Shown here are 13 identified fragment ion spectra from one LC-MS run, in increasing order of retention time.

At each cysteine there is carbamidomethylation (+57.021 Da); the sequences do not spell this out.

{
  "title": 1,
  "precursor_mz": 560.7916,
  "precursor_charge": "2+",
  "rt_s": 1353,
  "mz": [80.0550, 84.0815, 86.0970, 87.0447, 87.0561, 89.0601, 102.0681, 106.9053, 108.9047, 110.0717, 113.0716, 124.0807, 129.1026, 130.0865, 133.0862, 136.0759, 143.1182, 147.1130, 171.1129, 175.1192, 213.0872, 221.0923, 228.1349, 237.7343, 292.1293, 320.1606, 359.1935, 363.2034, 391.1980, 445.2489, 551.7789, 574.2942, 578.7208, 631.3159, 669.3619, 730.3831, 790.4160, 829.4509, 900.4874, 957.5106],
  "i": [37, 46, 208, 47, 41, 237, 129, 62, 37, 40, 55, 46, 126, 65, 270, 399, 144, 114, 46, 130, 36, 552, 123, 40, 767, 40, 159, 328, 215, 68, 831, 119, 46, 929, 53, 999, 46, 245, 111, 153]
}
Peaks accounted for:
136.0759 immonium Y
143.1182 internal AV-CO
171.1129 internal AV
175.1192 y1+
221.0923 b2+
228.1349 internal GAV
292.1293 b3+
363.2034 a4+
391.1980 b4+
445.2489 y4+
574.2942 y5+
631.3159 y6+
730.3831 y7+
829.4509 y8+
900.4874 y9+
957.5106 y10+
Best hit: YGAVVGEQAAR (confidence 0.99)

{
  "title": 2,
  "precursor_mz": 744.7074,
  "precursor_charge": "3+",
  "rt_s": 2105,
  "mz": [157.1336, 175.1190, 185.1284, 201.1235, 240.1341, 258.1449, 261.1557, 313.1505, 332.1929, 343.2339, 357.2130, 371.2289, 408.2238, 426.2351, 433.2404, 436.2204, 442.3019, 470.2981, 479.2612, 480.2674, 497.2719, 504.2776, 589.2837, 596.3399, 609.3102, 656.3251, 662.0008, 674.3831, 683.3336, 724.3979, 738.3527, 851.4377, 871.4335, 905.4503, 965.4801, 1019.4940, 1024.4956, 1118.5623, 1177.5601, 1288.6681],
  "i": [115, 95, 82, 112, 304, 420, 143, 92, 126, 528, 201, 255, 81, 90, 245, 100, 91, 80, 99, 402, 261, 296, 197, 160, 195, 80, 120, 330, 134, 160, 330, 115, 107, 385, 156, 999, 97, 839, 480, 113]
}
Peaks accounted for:
157.1336 a2+
175.1190 y1+
185.1284 b2+
313.1505 internal PGGT
426.2351 internal PGGTL
479.2612 b6-H2O+
480.2674 y4+
497.2719 b6+
589.2837 y10++
609.3102 y5+
683.3336 y19+++
738.3527 y6+
851.4377 y7+
965.4801 y8+
1024.4956 y19++
1177.5601 y10+
Best hit: LAPGGTLAVQM(+15.99)PDNLEEPAHR (confidence 0.90)

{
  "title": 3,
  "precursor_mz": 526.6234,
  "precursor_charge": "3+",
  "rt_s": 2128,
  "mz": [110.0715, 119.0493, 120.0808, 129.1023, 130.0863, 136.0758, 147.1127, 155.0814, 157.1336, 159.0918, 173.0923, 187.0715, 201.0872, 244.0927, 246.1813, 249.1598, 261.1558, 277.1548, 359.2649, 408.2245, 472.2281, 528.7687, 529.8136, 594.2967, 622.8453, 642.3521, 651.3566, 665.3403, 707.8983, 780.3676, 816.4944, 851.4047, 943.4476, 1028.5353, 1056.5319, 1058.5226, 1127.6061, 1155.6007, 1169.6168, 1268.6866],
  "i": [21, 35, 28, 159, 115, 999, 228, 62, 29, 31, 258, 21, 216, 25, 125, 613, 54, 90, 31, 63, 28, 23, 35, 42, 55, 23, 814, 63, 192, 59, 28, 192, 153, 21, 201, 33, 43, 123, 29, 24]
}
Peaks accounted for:
129.1023 y1-H2O+
130.0863 y1-NH3+
136.0758 immonium Y
147.1127 y1+
173.0923 internal AE-CO
187.0715 internal GE
201.0872 internal AE
244.0927 internal GGE
246.1813 y2+
249.1598 a2+
277.1548 b2+
359.2649 y3+
529.8136 y9++
622.8453 y11++
642.3521 y12-H2O++
651.3566 y12++
707.8983 y13++
816.4944 y7+
Best hit: YLGGEELTRAEIVK (confidence 0.99)

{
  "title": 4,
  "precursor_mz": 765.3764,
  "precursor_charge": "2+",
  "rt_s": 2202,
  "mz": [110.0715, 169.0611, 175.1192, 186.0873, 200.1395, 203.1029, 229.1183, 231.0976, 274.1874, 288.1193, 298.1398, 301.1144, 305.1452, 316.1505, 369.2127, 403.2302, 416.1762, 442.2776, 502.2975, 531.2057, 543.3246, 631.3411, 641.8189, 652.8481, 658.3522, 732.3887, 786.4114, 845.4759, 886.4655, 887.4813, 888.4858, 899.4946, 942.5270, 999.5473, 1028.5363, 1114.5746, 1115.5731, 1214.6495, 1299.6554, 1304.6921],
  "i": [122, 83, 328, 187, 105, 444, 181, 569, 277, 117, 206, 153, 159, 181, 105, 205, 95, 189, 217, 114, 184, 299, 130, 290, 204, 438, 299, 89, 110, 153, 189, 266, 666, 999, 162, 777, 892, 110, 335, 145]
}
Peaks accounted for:
175.1192 y1+
186.0873 internal GQ
203.1029 a2+
229.1183 internal EV
231.0976 b2+
274.1874 y2+
288.1193 b3+
301.1144 internal GQD
369.2127 internal GPLT
403.2302 y3+
416.1762 b4+
502.2975 y4+
531.2057 b5+
631.3411 y5+
641.8189 y12-NH3++
732.3887 y6+
845.4759 y7+
942.5270 y8+
999.5473 y9+
1114.5746 y10+
1115.5731 y10+ M+1
1299.6554 y12+
Best hit: TEGQDGPLTEVEVR (confidence 0.99)

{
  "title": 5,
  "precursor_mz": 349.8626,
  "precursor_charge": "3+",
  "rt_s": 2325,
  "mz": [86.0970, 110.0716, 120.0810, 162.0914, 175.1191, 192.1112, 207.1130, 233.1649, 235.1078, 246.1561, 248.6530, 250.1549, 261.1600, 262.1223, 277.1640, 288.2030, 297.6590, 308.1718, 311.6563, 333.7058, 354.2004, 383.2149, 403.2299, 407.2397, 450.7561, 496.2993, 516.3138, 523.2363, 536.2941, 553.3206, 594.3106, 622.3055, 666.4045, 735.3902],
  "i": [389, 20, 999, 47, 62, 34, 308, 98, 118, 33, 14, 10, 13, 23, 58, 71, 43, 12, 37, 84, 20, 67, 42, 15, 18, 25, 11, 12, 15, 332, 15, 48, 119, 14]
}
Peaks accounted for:
86.0970 immonium L/I
110.0716 immonium H
120.0810 immonium F
175.1191 y1+
192.1112 y3++
207.1130 a2+
233.1649 internal FI-CO
235.1078 b2+
246.1561 y2+
248.6530 y4++
261.1600 internal FI
277.1640 y5++
308.1718 internal GLH
333.7058 y6++
383.2149 y3+
407.2397 y7++
450.7561 y8++
496.2993 y4+
536.2941 y5-NH3+
553.3206 y5+
666.4045 y6+
Best hit: FSFIGLHAR (confidence 0.99)

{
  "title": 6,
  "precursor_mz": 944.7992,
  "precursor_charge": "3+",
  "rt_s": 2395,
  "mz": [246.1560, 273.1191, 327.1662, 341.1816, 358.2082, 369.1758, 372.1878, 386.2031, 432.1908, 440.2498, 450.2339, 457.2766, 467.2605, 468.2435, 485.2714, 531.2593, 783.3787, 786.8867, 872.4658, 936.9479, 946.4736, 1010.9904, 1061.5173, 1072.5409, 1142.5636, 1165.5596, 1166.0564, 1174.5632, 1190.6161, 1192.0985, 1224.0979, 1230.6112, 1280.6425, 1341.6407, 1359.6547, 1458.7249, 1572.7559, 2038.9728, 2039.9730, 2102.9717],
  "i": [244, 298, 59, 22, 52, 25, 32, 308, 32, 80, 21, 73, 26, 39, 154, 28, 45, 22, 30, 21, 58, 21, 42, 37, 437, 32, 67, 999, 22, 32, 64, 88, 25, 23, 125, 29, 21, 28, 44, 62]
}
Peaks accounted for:
246.1560 y2+
273.1191 b3+
358.2082 a4+
369.1758 b4-NH3+
386.2031 b4+
457.2766 a5+
467.2605 b5-H2O+
468.2435 b5-NH3+
485.2714 b5+
872.4658 y8+
1010.9904 y18++
1061.5173 y19++
1142.5636 b11+
1165.5596 y21-H2O++
1166.0564 y21-NH3++
1174.5632 y21++
1192.0985 y22-CH4SO++
1224.0979 y22++
1280.6425 y23++
2039.9730 b19-H2O+
Best hit: SGQLVPETQTTVTM(+15.99)EEGRPPFVADAR (confidence 0.90)

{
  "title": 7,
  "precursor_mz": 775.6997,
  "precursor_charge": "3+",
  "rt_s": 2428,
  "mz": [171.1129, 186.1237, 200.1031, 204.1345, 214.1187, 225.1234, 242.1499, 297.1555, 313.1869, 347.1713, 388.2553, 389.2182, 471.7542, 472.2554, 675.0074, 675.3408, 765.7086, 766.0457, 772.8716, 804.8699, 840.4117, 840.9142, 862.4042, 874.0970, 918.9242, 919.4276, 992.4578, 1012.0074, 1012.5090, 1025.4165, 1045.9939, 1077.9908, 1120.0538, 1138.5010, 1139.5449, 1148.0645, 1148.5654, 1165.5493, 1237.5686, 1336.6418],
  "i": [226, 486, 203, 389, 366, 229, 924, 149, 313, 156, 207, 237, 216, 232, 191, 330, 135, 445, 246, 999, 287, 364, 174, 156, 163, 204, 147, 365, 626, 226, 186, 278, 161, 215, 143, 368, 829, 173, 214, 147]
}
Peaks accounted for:
171.1129 b2+
186.1237 y2-H2O+
204.1345 y2+
772.8716 y14-CH4SO++
804.8699 y14++
918.9242 y16++
919.4276 y16++ M+1
992.4578 y17++
1045.9939 y19-CH4SO++
1077.9908 y19++
1237.5686 y11+
Best hit: GIGNFLDPHHM(+15.99)EVELTEGEGK (confidence 0.90)

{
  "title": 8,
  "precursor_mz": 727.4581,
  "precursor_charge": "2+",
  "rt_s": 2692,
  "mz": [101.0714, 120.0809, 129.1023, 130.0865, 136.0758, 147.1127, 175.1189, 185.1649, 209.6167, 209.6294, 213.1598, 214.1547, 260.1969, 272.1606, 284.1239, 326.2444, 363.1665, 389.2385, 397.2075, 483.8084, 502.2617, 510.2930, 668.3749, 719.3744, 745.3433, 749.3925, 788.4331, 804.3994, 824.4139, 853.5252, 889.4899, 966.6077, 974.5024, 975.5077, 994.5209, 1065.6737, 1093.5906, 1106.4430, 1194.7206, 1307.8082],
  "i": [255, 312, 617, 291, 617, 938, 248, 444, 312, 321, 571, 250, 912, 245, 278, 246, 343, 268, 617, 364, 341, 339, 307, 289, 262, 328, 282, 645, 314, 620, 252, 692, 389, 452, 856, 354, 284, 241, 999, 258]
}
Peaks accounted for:
101.0714 immonium Q
129.1023 y1-H2O+
130.0865 y1-NH3+
147.1127 y1+
260.1969 y2+
272.1606 internal TGL
326.2444 internal LIV
389.2385 y3+
483.8084 b9++
853.5252 b8+
966.6077 b9+
1065.6737 b10+
1194.7206 b11+
1307.8082 b12+
Best hit: RAILQTGLIVELK (confidence 0.90)

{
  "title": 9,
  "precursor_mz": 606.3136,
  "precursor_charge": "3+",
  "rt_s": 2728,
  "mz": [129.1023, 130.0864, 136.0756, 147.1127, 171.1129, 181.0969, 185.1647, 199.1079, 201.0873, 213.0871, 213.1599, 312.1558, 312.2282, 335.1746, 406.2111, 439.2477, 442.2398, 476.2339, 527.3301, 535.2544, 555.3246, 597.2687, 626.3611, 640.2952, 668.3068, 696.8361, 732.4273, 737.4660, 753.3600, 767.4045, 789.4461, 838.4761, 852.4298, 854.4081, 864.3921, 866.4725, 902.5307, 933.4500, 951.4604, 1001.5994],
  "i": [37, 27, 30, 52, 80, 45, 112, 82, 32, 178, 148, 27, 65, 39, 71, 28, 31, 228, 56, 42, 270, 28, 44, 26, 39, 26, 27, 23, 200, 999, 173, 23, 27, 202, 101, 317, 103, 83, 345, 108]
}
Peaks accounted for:
129.1023 y1-H2O+
130.0864 y1-NH3+
147.1127 y1+
171.1129 internal GL
181.0969 internal PT-H2O
199.1079 internal PT
201.0873 internal AE
213.0871 internal PD
312.1558 internal PDV
335.1746 y3+
406.2111 y4+
442.2398 b4+
476.2339 y9++
527.3301 a5+
535.2544 y5+
555.3246 b5+
753.3600 y7+
767.4045 b7+
838.4761 a8+
854.4081 y8+
866.4725 b8+
933.4500 y9-H2O+
951.4604 y9+
Best hit: RVEGLPDVPTFAEAGMK (confidence 0.99)
Looks chimeric with: RIINEPTAAALAFGMDK (3+), giving y5+ 597.2687, b5+ 626.3611, y6+ 668.3068, y8+ 852.4298

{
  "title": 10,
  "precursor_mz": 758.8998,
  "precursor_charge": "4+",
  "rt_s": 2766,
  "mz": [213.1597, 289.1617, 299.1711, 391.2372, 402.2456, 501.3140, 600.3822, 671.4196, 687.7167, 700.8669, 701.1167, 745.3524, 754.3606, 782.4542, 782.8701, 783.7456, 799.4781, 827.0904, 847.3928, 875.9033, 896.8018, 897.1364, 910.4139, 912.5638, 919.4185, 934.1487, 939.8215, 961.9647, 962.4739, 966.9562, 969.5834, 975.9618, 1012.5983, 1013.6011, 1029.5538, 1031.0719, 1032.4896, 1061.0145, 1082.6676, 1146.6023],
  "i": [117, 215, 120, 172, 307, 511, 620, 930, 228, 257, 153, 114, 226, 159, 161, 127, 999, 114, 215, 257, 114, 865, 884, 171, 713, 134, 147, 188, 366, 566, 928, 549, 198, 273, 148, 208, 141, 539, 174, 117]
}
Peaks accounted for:
213.1597 internal VL
289.1617 y2+
299.1711 internal GIQ
402.2456 y3+
501.3140 y4+
600.3822 y5+
671.4196 y6+
745.3524 b14-H2O++
754.3606 b14++
782.4542 y7-NH3+
782.8701 b15++
799.4781 y7+
847.3928 b16++
875.9033 b17++
910.4139 b18-H2O++
912.5638 y8+
919.4185 b18++
966.9562 b19-H2O++
969.5834 y9+
975.9618 b19++
1061.0145 b21++
1082.6676 y10+
Best hit: VSIGHQAM(+15.99)LHGCTVGEGSLIGIQAVVLNR (confidence 0.99)

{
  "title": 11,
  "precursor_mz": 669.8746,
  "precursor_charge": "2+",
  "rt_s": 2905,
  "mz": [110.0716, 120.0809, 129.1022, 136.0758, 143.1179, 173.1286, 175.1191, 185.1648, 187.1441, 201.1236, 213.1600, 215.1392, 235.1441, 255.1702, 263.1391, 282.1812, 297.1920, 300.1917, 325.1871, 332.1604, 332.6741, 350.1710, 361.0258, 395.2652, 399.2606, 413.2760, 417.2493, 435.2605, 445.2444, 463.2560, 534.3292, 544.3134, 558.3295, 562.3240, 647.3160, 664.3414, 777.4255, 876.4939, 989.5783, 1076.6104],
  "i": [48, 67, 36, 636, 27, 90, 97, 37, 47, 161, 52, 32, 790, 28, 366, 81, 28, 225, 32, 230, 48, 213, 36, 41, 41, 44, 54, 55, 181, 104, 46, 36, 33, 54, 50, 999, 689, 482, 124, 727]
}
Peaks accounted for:
136.0758 immonium Y
173.1286 internal SL-CO
175.1191 y1+
185.1648 internal LV-CO
201.1236 internal SL
213.1600 internal LV
235.1441 a2+
263.1391 b2+
282.1812 internal VSL-H2O
300.1917 internal VSL
332.1604 b3-H2O+
332.6741 y6++
350.1710 b3+
399.2606 internal VSLV
413.2760 internal SLVL
435.2605 a4+
445.2444 b4-H2O+
463.2560 b4+
534.3292 a5+
544.3134 b5-H2O+
562.3240 b5+
647.3160 y6-NH3+
664.3414 y6+
777.4255 y7+
876.4939 y8+
989.5783 y9+
1076.6104 y10+
Best hit: YVSLVLPSYAAR (confidence 0.99)

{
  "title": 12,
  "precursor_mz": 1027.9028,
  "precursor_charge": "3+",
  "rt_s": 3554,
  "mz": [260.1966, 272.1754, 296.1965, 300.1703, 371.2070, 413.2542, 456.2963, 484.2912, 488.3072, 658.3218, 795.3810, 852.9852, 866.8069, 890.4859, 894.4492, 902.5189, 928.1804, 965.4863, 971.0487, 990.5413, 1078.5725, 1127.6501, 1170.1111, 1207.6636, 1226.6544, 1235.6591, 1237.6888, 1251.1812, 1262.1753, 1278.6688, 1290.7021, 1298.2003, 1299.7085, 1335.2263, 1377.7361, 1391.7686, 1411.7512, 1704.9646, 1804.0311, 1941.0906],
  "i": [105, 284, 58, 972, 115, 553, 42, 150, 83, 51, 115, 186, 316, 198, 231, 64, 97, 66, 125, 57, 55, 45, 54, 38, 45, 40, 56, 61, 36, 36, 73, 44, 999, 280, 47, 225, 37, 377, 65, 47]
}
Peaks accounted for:
260.1966 y2+
272.1754 a2+
296.1965 internal VPV
300.1703 b2+
371.2070 internal WLA
413.2542 b3+
456.2963 a4+
484.2912 b4+
488.3072 y4+
658.3218 internal PSCSLL
852.9852 y15++
890.4859 y24+++
902.5189 y16++
928.1804 y25+++
971.0487 y17++
1127.6501 y20++
1207.6636 y21++
1237.6888 y10+
1251.1812 y22++
1278.6688 b11+
1299.7085 y23++
1335.2263 y24++
1377.7361 b12+
1391.7686 y25++
1411.7512 b25++
1704.9646 y15+
1804.0311 y16+
1941.0906 y17+
Best hit: LWLAPSCSLLHVPVSLAHEVRLDVELK (confidence 0.90)

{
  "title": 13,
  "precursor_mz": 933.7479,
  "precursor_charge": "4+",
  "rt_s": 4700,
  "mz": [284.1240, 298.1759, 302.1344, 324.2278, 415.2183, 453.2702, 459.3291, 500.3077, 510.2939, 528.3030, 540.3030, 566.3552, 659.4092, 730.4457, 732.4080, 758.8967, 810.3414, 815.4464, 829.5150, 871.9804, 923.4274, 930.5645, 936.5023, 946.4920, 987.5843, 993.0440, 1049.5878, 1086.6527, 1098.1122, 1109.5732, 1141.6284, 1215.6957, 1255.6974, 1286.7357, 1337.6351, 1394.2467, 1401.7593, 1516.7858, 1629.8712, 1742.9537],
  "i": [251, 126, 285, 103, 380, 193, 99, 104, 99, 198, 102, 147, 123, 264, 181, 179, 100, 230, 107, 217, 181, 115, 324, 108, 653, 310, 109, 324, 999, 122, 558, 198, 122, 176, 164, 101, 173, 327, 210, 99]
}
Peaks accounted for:
284.1240 b3-H2O+
298.1759 internal ISP
302.1344 b3+
324.2278 internal PLI
415.2183 b4+
453.2702 internal PLIE
459.3291 y4+
500.3077 a5+
510.2939 b5-H2O+
528.3030 b5+
566.3552 internal PLIEL
659.4092 y6+
730.4457 y7+
732.4080 y21+++
758.8967 y15++
815.4464 y16++
829.5150 y8+
871.9804 y17++
930.5645 y9+
936.5023 y18++
946.4920 b9+
987.5843 y10+
993.0440 y19++
1049.5878 y20++
1086.6527 y11+
1098.1122 y21++
1141.6284 y22++
1215.6957 y12+
1286.7357 y13+
1337.6351 b13+
1401.7593 y14+
1516.7858 y15+
1629.8712 y16+
1742.9537 y17+
Best hit: ATELLGTM(+15.99)LGGYNISPLIELLDDAEVGTVAAEALKK (confidence 0.99)

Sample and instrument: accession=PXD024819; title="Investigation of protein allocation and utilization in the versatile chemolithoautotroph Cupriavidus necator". Material from Cupriavidus necator H16 was analysed. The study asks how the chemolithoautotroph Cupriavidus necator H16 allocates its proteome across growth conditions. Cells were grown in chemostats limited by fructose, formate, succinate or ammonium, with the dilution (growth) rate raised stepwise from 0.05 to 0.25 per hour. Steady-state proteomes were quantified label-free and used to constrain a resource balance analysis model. Sample details: strain: H16 (DSM 428); genome: GCA_000009285.2; material: whole cells; setting: chemostat steady state; medium: minimal medium, ammonium limitation (fructose carbon source); dilution rate: 0.20 per hour. The digest was prepared with trypsin. Note that the data were acquired on Q Exactive HF with HCD fragmentation.